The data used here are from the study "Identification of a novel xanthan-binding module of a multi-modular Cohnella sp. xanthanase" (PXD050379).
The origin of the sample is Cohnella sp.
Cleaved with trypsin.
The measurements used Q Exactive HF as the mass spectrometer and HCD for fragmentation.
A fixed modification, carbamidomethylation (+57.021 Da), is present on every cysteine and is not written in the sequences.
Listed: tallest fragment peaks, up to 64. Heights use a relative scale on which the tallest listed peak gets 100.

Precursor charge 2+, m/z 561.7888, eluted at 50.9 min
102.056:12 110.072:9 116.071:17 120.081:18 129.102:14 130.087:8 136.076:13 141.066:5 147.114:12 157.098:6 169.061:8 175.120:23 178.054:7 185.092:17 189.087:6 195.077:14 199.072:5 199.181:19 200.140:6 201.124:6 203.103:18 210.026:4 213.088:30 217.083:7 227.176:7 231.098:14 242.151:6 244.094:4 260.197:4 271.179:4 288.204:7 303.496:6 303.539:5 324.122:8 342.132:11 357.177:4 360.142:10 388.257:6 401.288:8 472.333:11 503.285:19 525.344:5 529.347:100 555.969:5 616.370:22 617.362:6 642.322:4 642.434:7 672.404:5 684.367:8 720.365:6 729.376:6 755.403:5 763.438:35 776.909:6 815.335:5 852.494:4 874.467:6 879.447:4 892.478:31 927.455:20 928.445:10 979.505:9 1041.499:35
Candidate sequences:
1. (ac)-TSEFIDQLK (0.80)
Precursor neutral mass: 1121.563 Da
Marked peaks: 147.114 y1+; 260.197 y2+; 388.257 y3+; 503.285 y4+; 616.370 y5+; 763.438 y6+; 892.478 y7+; 979.505 y8+; 231.098 b2+; 360.142 b3+; 129.102 y1-H2O+; 130.087 y1-NH3+; 874.467 y7-H2O+; 213.088 b2-H2O+; 342.132 b3-H2O+; 116.071 a1+; 203.103 a2+; 357.177 internal-IDQ; 102.056 immonium E; 120.081 immonium F